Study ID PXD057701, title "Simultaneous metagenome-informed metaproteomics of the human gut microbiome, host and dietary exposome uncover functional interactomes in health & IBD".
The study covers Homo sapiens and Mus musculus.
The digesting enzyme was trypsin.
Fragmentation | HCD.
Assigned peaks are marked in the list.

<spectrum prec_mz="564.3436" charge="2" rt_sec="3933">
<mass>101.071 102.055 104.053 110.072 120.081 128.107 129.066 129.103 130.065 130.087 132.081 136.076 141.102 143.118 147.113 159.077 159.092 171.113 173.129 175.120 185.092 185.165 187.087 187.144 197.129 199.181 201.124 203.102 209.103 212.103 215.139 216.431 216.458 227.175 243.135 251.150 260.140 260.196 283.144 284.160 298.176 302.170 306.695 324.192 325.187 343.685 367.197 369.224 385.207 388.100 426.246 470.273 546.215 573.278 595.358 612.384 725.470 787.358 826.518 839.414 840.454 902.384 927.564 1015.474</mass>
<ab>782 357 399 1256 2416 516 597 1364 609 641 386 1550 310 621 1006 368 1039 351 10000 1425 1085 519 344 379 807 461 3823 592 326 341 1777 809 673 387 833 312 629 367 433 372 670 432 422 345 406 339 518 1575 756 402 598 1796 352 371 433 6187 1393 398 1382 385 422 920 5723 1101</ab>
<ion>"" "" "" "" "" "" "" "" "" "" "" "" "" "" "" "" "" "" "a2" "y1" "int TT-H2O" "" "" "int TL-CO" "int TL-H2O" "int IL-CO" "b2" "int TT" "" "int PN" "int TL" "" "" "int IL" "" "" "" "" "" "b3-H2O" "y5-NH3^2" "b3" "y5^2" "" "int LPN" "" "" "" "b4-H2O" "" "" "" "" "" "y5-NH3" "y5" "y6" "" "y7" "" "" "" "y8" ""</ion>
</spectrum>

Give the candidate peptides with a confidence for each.
TVTTLPNILR
Match probability: 99%
Lower-ranked matches: n/a